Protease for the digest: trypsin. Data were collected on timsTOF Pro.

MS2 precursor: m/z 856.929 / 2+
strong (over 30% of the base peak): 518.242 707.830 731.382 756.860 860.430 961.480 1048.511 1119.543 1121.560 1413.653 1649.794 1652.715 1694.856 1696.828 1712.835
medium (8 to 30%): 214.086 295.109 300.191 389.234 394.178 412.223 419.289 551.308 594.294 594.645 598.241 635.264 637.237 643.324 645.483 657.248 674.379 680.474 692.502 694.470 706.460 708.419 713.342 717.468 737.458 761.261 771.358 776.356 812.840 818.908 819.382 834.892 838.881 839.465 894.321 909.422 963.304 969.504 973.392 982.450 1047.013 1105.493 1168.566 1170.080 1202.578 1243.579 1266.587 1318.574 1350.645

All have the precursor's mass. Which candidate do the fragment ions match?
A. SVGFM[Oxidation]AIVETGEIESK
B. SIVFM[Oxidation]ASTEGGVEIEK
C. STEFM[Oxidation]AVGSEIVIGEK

SIVFM[Oxidation]ASTEGGVEIEK, choice B.

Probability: 0.99
Peak annotations:
300.191	b3
389.234	y3
394.178	int VFM[Oxidation]
594.294	b5
674.379	y6
731.382	y7
756.860	y14²⁺
860.430	y8
961.480	y9
982.450	b9
1048.511	y10
1119.543	y11
1202.578	y12-CH4SO
1266.587	y12
1413.653	y13
1712.835	prec